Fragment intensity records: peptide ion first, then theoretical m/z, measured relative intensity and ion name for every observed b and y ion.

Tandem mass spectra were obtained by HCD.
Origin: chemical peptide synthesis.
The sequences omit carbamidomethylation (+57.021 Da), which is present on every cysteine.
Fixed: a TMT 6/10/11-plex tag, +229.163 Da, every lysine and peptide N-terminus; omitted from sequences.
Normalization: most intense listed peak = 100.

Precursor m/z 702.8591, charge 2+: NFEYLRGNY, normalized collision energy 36
182.081	5	y(1)
296.124	3	y(2)
344.213	30	b(1)
491.282	17	b(2)
509.247	8	y(4)
526.790	21	b(6)^2
555.301	4	b(7)^2
612.322	16	b(8)^2
620.324	100	b(3)
622.331	18	y(5)
783.387	98	b(4)
785.394	31	y(6)
896.472	40	b(5)
914.437	18	y(7)
1061.505	27	y(8)

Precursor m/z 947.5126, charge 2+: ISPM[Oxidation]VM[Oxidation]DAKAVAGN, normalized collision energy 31
343.254	86	b(1)
430.286	100	b(2)
732.404	14	b(9)^2
732.873	14	y(12)^2
767.922	21	b(10)^2
788.483	14	y(6)
817.457	43	b(11)^2
852.975	21	b(12)^2
859.520	50	y(7)
881.486	14	b(13)^2
974.547	7	y(8)
1035.505	14	b(7)

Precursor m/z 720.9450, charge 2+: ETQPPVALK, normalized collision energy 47
359.213	100	b(1)
376.276	62	y(1)
378.763	2	y(5)^2
427.289	2	y(6)^2
460.260	69	b(2)
489.360	32	y(2)
560.397	36	y(3)
588.319	56	b(3)
659.465	9	y(4)
685.372	8	b(4)
756.518	22	y(5)
853.571	21	y(6)
881.493	3	b(6)
952.530	1	b(7)

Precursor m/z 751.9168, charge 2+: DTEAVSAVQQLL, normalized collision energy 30
245.186	13	y(2)
345.197	32	b(1)
646.325	31	b(4)
745.393	42	b(5)
832.425	17	b(6)
903.462	99	b(7)
1002.531	100	b(8)
1130.589	30	b(9)

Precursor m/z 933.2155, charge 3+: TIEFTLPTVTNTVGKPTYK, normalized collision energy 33
331.218	31	b(1)
376.276	22	y(1)
444.302	21	b(2)
539.339	11	y(2)
547.852	9	y(5)^2
573.345	50	b(3)
576.363	17	y(6)^2
625.897	8	y(7)^2
640.387	5	y(3)
676.421	9	y(8)^2
720.413	35	b(4)
733.443	6	y(9)^2
737.440	100	y(4)
783.966	9	y(10)^2
821.461	74	b(5)
833.501	4	y(11)^2
884.024	1	y(12)^2
932.551	35	y(13)^2
934.545	66	b(6)
989.093	5	y(14)^2
1031.103	14	b(15)^2
1031.597	14	b(7)
1039.617	4	y(15)^2
1094.697	8	y(5)
1113.151	2	y(16)^2
1132.645	8	b(8)
1151.719	29	y(6)
1177.672	2	y(17)^2
1231.714	5	b(9)
1234.214	1	y(18)^2
1250.787	11	y(7)
1332.761	3	b(10)
1351.835	5	y(8)
1465.878	6	y(9)
1547.852	1	b(12)
1566.926	8	y(10)
1646.920	2	b(13)
1665.994	2	y(11)
1703.942	3	b(14)
1767.042	2	y(12)
1864.094	9	y(13)

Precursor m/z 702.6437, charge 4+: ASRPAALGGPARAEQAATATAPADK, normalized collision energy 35
272.674	5	b(3)^2
330.200	51	y(4)^2
356.719	1	b(5)^2
365.718	6	y(5)^2
376.276	37	y(1)
392.237	1	b(6)^2
445.600	2	b(12)^3
448.779	2	b(7)^2
491.303	20	y(2)
505.801	4	b(9)^2
512.293	5	b(14)^3
544.340	2	b(3)
554.979	4	b(15)^3
562.340	26	y(3)
573.322	4	y(10)^2
578.658	1	b(16)^3
602.338	7	b(17)^3
636.020	14	b(18)^3
659.393	100	y(4)
659.699	15	b(19)^3
693.382	26	b(20)^3
699.381	1	y(20)^3
717.061	12	b(21)^3
730.430	15	y(5)
811.433	2	b(24)^3
831.477	10	y(6)
867.484	2	b(16)^2
902.514	5	y(7)
903.003	6	b(17)^2
953.526	7	b(18)^2
956.508	1	y(18)^2
989.045	10	b(19)^2
1003.562	4	y(8)
1039.569	14	b(20)^2
1075.087	16	b(21)^2
1216.646	1	b(24)^2

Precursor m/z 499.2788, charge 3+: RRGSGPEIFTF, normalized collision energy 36
166.086	19	y(1)
267.134	9	y(2)
372.227	1	b(5)^2
386.271	1	b(1)
420.754	3	b(6)^2
485.275	100	b(7)^2
541.817	27	b(8)^2
615.351	16	b(9)^2
665.875	2	b(10)^2
840.500	1	b(6)
969.543	1	b(7)

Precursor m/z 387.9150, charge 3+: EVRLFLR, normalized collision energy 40
175.119	100	y(1)
288.203	25	y(2)
307.695	59	b(3)^2
352.732	3	y(5)^2
359.213	80	b(1)
364.237	11	b(4)^2
402.266	30	y(6)^2
435.271	44	y(3)
437.771	6	b(5)^2
458.281	26	b(2)
548.355	43	y(4)
727.466	1	b(4)